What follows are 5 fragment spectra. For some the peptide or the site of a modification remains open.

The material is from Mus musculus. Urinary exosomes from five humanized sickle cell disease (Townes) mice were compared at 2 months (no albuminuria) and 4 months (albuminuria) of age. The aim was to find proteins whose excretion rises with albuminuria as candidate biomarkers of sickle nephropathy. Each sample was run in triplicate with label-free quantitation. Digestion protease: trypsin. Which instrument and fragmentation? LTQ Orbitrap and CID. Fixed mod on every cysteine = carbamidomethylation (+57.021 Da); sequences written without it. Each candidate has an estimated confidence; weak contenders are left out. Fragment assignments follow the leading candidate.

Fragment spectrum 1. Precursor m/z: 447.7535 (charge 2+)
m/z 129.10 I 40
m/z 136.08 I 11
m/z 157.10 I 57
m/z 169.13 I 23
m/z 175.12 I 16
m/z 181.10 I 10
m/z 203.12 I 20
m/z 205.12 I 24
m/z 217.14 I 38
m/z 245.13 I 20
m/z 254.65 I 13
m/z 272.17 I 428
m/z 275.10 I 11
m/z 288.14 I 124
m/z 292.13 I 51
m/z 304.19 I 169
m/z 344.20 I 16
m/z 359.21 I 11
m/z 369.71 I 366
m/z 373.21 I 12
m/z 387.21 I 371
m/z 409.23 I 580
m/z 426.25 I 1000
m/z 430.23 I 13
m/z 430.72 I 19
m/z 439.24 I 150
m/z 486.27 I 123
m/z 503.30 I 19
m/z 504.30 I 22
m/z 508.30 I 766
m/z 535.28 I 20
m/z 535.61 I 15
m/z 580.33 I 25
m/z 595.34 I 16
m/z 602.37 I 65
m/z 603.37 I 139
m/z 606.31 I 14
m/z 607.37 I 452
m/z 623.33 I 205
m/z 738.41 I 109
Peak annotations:
129.10 → a1
157.10 → b1
175.12 → y1
254.65 → y4 2+
272.17 → y2
288.14 → b2
304.19 → y5 2+
359.21 → a3
369.71 → y6 2+
387.21 → b3
409.23 → y3
439.24 → p-NH3 2+
486.27 → b4
508.30 → y4
595.34 → a5
607.37 → y5
623.33 → b5
738.41 → y6
Top candidate: [+43.0058]-LMVVHPR (90%)
Molecular formula: C39H67N13O9S | Intensity explained: 72% | Bonds covered: 6 of 6 | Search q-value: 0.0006

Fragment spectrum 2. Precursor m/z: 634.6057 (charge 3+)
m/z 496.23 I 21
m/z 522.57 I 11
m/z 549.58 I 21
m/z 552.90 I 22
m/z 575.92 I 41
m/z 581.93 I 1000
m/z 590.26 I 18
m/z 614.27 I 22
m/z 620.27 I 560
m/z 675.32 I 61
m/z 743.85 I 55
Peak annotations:
496.23 → y12 3+
549.58 → y13 3+
581.93 → y14 3+
590.26 → y9 2+
675.32 → y11 2+
743.85 → y12 2+
Top candidate: [+43.0058]-DPCHGITCRPQETCK (35%)

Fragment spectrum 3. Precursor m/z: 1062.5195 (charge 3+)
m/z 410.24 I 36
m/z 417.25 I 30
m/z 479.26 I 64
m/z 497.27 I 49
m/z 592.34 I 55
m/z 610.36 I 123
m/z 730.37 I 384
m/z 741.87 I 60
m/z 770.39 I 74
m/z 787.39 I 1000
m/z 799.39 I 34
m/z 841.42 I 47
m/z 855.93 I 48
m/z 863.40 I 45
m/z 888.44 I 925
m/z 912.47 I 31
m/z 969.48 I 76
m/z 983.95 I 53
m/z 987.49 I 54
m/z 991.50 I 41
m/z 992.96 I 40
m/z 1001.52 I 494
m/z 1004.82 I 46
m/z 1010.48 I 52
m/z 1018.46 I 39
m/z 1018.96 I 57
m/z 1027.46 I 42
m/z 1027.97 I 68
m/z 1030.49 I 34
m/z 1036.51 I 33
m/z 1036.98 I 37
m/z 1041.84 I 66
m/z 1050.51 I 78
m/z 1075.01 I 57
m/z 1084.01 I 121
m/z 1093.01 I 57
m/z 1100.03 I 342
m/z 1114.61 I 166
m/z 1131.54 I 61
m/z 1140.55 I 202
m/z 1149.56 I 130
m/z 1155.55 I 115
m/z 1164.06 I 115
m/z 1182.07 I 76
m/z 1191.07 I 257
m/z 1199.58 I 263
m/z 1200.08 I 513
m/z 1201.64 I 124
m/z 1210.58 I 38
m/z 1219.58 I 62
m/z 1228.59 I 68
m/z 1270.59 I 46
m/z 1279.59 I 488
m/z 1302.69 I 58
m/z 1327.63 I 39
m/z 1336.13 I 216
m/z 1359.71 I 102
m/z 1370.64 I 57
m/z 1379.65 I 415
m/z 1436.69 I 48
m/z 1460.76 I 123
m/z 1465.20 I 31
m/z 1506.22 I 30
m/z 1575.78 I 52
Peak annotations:
410.24 → b5-H2O
417.25 → y3
497.27 → b6-H2O
610.36 → b7-H2O
730.37 → y6
770.39 → b8-H2O
787.39 → y7
799.39 → y15 2+
841.42 → b9-H2O
855.93 → y16 2+
888.44 → y8
912.47 → y17 2+
969.48 → b10-H2O
987.49 → b10
991.50 → y19 2+
1001.52 → y9
1010.48 → y29 3+
1100.03 → y21 2+
1114.61 → y10
1155.55 → y22-NH3 2+
1164.06 → y22 2+
1191.07 → y23-NH3 2+
1199.58 → y23 2+
1200.08 → y23 2+ M+1
1201.64 → y11
1270.59 → y24-H2O 2+
1279.59 → y24 2+
1302.69 → y12
1327.63 → y25-NH3 2+
1336.13 → y25 2+
1359.71 → y13
1370.64 → y26-H2O 2+
1379.65 → y26 2+
1460.76 → y14
1506.22 → y29-H2O 2+
Top candidate: VGTGLSLCAQGCSAILDTGTSLITGPSEEIR, carrying a sodium ion in place of a proton (+21.982 Da) at an undetermined site (90%)

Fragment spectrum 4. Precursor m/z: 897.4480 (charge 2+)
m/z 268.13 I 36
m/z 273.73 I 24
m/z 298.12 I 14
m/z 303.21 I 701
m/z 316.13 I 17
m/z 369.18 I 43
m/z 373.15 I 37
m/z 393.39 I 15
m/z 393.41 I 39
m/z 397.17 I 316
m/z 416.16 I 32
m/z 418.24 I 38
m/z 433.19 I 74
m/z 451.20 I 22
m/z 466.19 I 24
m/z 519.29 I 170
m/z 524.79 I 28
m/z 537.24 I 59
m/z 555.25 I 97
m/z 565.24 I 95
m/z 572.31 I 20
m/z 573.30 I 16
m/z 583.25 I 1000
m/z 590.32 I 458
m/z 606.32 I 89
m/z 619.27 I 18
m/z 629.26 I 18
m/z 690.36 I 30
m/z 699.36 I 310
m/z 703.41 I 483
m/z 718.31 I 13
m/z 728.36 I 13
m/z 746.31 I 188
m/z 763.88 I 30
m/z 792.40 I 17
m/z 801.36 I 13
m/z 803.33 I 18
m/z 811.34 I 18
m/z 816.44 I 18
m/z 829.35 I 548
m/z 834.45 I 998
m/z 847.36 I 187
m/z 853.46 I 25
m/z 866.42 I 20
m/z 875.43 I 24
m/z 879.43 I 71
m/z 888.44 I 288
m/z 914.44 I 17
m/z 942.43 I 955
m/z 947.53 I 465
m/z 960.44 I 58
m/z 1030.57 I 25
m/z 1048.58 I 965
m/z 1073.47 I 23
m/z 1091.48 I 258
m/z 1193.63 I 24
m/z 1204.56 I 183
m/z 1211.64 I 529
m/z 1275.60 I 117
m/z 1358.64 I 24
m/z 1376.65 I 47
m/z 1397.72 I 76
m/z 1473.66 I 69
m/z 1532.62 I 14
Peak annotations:
268.13 → b3
298.12 → EW-H2O internal
303.21 → y2
316.13 → EW internal
369.18 → a4
373.15 → GEW internal
397.17 → b4
418.24 → y3
433.19 → WYT-H2O internal
451.20 → WYT internal
519.29 → y4
524.79 → y9 2+
555.25 → a5
565.24 → b5-H2O
572.31 → y5-H2O
573.30 → y5-NH3
583.25 → b5
590.32 → y5
606.32 → y10 2+
690.36 → y11-H2O 2+
699.36 → y11 2+
703.41 → y6
718.31 → a6
746.31 → b6
763.88 → y12 2+
792.40 → y13 2+
816.44 → y7-H2O
829.35 → b7-H2O
834.45 → y7
847.36 → b7
888.44 → p-H2O 2+
942.43 → b8-H2O
947.53 → y8
960.44 → b8
1030.57 → y9-H2O
1048.58 → y9
1073.47 → b9-H2O
1091.48 → b9
1193.63 → y10-H2O
1204.56 → b10
1211.64 → y10
1275.60 → b11
1358.64 → b12-H2O
1376.65 → b12
1397.72 → y11
1473.66 → b13-H2O
Top candidate: IN[-17.0265]GEWYTIMLATDKR (75%)

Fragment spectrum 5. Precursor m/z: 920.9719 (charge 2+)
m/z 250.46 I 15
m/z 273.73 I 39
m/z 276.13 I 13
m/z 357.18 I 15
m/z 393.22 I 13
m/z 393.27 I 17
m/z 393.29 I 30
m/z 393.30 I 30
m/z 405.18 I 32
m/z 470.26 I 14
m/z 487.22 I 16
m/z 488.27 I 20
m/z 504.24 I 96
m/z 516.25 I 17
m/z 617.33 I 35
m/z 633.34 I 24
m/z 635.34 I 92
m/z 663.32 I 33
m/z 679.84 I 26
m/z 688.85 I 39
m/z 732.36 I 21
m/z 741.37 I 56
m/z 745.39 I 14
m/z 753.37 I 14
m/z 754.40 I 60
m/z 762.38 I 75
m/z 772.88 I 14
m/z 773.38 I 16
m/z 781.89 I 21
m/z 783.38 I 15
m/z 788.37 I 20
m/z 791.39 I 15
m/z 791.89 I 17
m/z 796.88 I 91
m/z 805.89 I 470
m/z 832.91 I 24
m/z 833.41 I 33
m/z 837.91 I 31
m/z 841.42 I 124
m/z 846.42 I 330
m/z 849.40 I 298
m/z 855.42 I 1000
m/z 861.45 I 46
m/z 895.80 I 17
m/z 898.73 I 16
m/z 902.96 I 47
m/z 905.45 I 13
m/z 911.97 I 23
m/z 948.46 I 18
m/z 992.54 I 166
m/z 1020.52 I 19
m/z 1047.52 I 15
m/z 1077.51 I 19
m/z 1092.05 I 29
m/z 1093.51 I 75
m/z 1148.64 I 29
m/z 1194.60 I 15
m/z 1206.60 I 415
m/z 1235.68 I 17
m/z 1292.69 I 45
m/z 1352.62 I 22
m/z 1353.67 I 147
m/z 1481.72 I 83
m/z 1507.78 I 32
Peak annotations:
276.13 → FQ internal
357.18 → QEV internal
405.18 → FQE internal
470.26 → y4-H2O
488.27 → y4
504.24 → FQEV internal
617.33 → y5-H2O
633.34 → PFIFQ internal
635.34 → y5
732.36 → b12-H2O 2+
741.37 → b12 2+
745.39 → y13-H2O 2+
754.40 → y13 2+
762.38 → PFIFQE internal
796.88 → b13-H2O 2+
805.89 → b13 2+
846.42 → b14-H2O 2+
849.40 → b7
855.42 → b14 2+
911.97 → p-H2O 2+
992.54 → y8
1093.51 → b9
1148.64 → y9
1206.60 → b10
1235.68 → y10
1292.69 → y11
1353.67 → b11
1481.72 → b12
1507.78 → y13
Top candidate: WFSQGSRPFIFQEVI (99%)
Molecular formula: C89H125N21O22 | Intensity explained: 81% | Bonds covered: 11 of 14 | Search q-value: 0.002